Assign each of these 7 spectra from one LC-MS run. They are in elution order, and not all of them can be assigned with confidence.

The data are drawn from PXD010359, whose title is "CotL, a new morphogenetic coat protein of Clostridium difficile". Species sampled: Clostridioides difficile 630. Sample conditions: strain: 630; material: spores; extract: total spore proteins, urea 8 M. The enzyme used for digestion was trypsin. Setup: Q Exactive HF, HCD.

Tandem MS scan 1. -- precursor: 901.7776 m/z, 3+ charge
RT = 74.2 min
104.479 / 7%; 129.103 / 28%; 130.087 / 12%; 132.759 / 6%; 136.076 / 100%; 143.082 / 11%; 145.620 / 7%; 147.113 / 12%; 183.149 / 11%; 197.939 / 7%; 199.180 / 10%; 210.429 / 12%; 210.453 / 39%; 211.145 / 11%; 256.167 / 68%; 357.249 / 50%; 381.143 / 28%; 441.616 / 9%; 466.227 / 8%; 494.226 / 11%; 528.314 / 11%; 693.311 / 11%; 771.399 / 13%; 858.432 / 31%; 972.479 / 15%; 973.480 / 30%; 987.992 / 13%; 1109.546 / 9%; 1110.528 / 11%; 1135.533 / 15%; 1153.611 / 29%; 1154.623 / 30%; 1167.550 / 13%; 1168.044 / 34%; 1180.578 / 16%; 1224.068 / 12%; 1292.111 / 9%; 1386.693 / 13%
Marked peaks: y1 (147.113), y3 (357.249), y5 (528.314), y7 (771.399), y8 (858.432), y9 (972.479), y10 (1135.533), y12^2+ (693.311), b2 (143.082), b3 (256.167), b11 (1153.611), y1-18 (129.103), y1-17 (130.087), b13-17 (1386.693), PL-28 internal (183.149), PL internal (211.145), imm(Y) (136.076), y9 isotope (973.480), b11 isotope (1154.623)
Top candidate: AALIDEDGRLVYSYYNSNEGNPLK with an M+2 precursor
Confidence: firm
Formula: C119H181N31O41
Calculated mass: 2700.3031 Da
Intensity explained: 66%
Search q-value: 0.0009
Organism: Clostridioides difficile
Neutral mass: 2702.311 Da (M+2 peak)

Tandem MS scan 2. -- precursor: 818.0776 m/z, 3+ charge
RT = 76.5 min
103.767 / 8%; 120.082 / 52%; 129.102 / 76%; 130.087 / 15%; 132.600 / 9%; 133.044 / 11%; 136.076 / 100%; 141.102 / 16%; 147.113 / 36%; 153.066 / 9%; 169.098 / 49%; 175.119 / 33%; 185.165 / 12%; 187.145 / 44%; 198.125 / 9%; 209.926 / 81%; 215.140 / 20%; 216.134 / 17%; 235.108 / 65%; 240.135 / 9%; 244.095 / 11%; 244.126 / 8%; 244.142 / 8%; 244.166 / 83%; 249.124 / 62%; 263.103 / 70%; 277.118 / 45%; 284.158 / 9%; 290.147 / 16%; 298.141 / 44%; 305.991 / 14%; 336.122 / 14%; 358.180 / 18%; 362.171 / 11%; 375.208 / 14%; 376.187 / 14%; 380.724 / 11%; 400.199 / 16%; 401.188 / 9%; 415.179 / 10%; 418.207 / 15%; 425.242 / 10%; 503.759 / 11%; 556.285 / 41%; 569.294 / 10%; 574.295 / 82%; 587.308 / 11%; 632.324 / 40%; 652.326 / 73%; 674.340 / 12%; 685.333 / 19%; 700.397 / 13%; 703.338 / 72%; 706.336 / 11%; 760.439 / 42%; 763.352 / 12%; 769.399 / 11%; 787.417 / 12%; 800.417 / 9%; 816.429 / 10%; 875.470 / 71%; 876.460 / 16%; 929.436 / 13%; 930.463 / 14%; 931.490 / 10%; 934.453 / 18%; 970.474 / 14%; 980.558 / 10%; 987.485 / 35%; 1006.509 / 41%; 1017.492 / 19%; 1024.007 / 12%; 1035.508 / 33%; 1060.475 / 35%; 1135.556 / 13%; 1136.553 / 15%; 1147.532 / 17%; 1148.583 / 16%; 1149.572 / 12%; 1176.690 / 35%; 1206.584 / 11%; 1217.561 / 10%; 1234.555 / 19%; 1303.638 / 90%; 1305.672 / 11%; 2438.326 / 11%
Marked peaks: y1 (147.113), y2 (244.166), y3 (375.208), y7 (760.439), y7^2+ (380.724), y8 (875.470), y9 (1006.509), y9^2+ (503.759), y10 (1135.556), y11 (1206.584), y12 (1303.638), y12^2+ (652.326), b2 (263.103), b3 (362.171), b6 (706.336), b8 (934.453), b9 (1035.508), b10 (1148.583), y1-18 (129.102), y1-17 (130.087), y3-17 (358.180), b9-18 (1017.492), a2 (235.108), PAE internal (298.141), imm(F) (120.082), y10 isotope (1136.553)
Top candidate: DFVSKELDTLPAEMDKTGVMPK with an M+1 precursor
Confidence: firm
Formula: C107H175N25O36S2
Calculated mass: 2450.2073 Da
Intensity explained: 42%
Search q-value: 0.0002
Organism: Clostridioides difficile
Neutral mass: 2451.211 Da (M+1 peak)

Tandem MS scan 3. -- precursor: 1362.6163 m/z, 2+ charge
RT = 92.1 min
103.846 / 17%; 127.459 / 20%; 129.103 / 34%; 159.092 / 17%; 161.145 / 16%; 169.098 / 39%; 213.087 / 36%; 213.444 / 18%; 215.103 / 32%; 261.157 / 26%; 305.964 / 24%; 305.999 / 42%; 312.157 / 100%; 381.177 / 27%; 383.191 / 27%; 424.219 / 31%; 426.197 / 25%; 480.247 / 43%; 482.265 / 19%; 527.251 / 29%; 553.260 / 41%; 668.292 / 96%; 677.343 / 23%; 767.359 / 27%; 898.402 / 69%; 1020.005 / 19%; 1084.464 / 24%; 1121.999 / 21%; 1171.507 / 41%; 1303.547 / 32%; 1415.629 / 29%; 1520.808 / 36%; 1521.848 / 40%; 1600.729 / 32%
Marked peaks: y2 (261.157), y3 (424.219), y4 (553.260), y5 (668.292), y6 (767.359), y7 (898.402), y8 (1084.464), y9 (1171.507), y11 (1415.629), y13 (1600.729), b2 (215.103), b5 (482.265), y1-18 (129.103), PA internal (169.098), PD internal (213.087), DVP internal (312.157), PAPD internal (381.177), DVPA internal (383.191), PDVN internal (426.197), PAPDV internal (480.247), PDVNT internal (527.251), imm(W) (159.092)
Top candidate: VDVPAPDVNTN(deam)GQIMSWMVDEYNK with an M+1 precursor
Confidence: fair
Runners-up: VDVPAPDVN(deam)TNGQIMSWMVDEYNK with an M+1 precursor, speculative
Neutral mass: 2723.218 Da (M+1 peak)

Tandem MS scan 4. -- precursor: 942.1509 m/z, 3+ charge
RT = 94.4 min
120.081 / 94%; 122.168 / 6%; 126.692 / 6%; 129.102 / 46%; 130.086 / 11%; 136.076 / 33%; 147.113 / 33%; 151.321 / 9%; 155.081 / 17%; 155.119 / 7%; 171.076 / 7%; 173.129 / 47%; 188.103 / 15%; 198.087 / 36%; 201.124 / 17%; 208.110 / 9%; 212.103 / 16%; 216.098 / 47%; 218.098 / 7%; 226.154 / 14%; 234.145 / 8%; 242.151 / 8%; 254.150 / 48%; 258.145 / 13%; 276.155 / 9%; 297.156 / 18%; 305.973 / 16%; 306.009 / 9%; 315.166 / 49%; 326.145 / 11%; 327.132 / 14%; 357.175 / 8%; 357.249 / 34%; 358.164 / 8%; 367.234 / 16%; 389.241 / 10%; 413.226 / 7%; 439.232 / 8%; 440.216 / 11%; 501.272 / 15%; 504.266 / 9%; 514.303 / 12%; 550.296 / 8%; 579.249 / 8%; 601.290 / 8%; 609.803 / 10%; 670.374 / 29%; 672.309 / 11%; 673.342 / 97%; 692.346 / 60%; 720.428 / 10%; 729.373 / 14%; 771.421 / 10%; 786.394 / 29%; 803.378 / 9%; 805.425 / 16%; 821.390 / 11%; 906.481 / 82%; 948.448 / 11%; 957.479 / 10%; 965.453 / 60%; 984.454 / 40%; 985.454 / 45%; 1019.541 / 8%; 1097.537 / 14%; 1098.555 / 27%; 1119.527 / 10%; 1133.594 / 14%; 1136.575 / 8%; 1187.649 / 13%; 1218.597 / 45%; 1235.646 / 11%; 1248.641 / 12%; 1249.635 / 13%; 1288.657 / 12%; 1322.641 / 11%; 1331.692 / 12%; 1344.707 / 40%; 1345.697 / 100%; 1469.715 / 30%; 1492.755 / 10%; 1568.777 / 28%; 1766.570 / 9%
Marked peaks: y1 (147.113), y2 (276.155), y3 (389.241), y4 (504.266), y6 (692.346), y7 (805.425), y8 (906.481), y10 (1133.594), y11 (1248.641), y12 (1345.697), y12^2+ (673.342), y13 (1492.755), b8 (965.453), b10 (1119.527), b11 (1218.597), b11^2+ (609.803), b12 (1331.692), y1-18 (129.102), y1-17 (130.086), y2-18 (258.145), y9-18^2+ (501.272), y23-18^2+ (1288.657), b8-17 (948.448), b11-17^2+ (601.290), PG internal (155.081), IS-28 internal (173.129), NT-28 internal (188.103), NT-18 internal (198.087), IS internal (201.124), NT internal (216.098), PGV internal (254.150), PN(deam)N internal (327.132), DIE internal (358.164), LPGV internal (367.234), PN(deam)NI internal (440.216), PGVLF internal (514.303), imm(F) (120.081), imm(Y) (136.076), y11 isotope (1249.635)
Top candidate: TKENTDYLPGVLFPN(deam)NITISTDIEK with an M+1 precursor
Confidence: good
Formula: C126H199N29O44
Calculated mass: 2822.4226 Da
Intensity explained: 62%
Organism: Clostridioides difficile
Neutral mass: 2823.431 Da (M+1 peak)

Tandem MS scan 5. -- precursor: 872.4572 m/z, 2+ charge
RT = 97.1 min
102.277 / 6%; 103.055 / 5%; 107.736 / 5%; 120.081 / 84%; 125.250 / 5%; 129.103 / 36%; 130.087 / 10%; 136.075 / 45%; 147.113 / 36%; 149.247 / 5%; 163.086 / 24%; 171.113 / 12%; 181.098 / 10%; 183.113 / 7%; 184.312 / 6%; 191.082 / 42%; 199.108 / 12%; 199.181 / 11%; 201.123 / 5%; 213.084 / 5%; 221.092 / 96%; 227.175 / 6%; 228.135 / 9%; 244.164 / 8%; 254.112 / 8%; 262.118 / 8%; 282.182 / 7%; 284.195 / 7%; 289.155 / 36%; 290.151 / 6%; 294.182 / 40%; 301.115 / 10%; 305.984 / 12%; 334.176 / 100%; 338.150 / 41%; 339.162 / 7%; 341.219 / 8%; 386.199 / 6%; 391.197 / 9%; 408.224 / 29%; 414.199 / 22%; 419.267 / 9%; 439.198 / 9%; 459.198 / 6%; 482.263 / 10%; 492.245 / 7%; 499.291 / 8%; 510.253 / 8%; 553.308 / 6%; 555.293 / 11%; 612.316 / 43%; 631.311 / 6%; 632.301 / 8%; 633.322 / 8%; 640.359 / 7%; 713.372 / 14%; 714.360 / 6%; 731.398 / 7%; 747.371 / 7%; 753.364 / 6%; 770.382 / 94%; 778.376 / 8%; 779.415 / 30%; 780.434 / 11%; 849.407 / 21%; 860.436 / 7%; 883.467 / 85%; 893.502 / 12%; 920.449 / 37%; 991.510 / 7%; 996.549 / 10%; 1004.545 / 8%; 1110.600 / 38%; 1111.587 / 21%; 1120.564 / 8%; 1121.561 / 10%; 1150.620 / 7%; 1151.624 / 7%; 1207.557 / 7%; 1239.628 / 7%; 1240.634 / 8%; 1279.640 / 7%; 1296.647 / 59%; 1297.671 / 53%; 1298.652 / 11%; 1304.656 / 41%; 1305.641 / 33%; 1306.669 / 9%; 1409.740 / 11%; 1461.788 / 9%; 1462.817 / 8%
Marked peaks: y1 (147.113), y2 (294.182), y3 (408.224), y4 (555.293), y5 (612.316), y6 (713.372), y7 (770.382), y8 (883.467), y9 (996.549), y10 (1110.600), y11 (1239.628), y12 (1296.647), y13 (1409.740), b2 (221.092), b3 (334.176), b6 (633.322), b7 (747.371), b8 (860.436), y1-18 (129.103), y1-17 (130.087), y3-17 (391.197), y7-17 (753.364), y12-17 (1279.640), GL internal (171.113), LL-28 internal (199.181), LL internal (227.175), NI internal (228.135), FN internal (262.118), GLL internal (284.195), GEN internal (301.115), NIL internal (341.219), LGEN internal (414.199), imm(F) (120.081), imm(Y) (136.075), y11 isotope (1240.634)
Top candidate: YGLLGENILGTGFNFK with an M+1 precursor
Confidence: firm
Formula: C82H123N19O23
Calculated mass: 1741.9039 Da
Intensity explained: 58%
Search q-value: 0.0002
Organism: Clostridioides difficile
Neutral mass: 1742.900 Da (M+1 peak)

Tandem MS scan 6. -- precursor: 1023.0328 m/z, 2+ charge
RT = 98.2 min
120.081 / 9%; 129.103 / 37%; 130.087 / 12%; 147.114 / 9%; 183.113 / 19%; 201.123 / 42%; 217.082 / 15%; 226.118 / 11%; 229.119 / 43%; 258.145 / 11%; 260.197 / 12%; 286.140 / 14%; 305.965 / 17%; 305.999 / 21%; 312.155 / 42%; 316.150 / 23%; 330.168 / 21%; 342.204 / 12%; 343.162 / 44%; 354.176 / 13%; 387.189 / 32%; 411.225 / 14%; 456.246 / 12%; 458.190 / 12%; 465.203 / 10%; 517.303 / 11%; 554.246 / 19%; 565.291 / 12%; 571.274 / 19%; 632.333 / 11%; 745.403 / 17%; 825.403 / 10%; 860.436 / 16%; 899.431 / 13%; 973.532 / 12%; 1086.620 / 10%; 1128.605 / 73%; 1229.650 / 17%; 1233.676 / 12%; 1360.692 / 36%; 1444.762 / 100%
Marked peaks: y1 (147.114), y2 (260.197), y10 (1128.605), y11 (1229.650), y12 (1360.692), b2 (229.119), b3 (342.204), b4 (456.246), b5 (571.274), y1-18 (129.103), y1-17 (130.087), b5-17 (554.246), b8-17 (899.431), a2 (201.123), DLN internal (343.162), PQQ internal (354.176), DLND internal (458.190)
Top candidate: LDLNDIMTPQQAMEIALK with an M+1 precursor
Confidence: firm
Formula: C88H150N22O29S2
Calculated mass: 2043.0380 Da
Intensity explained: 48%
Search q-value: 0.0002
Organism: Clostridioides difficile
Neutral mass: 2044.051 Da (M+1 peak)

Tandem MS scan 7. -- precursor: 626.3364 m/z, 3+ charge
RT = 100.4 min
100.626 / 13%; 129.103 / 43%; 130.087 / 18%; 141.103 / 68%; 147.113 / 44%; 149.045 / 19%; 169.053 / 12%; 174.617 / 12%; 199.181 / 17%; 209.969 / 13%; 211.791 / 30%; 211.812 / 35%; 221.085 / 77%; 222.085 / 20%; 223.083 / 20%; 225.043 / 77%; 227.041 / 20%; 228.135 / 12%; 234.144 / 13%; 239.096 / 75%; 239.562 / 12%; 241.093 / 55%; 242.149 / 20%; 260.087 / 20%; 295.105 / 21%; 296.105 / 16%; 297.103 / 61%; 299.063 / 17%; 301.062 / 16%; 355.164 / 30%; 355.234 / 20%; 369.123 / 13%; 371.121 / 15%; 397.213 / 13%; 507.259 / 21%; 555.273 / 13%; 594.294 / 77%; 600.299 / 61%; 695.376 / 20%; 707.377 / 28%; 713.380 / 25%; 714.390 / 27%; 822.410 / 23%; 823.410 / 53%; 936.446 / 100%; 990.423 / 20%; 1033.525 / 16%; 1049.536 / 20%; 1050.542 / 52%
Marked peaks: y1 (147.113), y4 (507.259), y5 (594.294), y6 (707.377), y7 (822.410), y8 (936.446), y9 (1049.536), b3 (260.087), b7 (600.299), b8 (713.380), y1-18 (129.103), y1-17 (130.087), b4-18 (355.164), b8-18 (695.376), VGA internal (228.135), GAI internal (242.149), GAIL internal (355.234), b8 isotope (714.390), y7 isotope (823.410), y9 isotope (1050.542)
Top candidate: DGSLVGAILINDLSC(cam)TVK with an M+2 precursor
Confidence: firm
Formula: C80H139N21O28S
Calculated mass: 1873.9819 Da
Intensity explained: 47%
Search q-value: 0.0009
Organism: Clostridioides difficile
Neutral mass: 1875.987 Da (M+2 peak)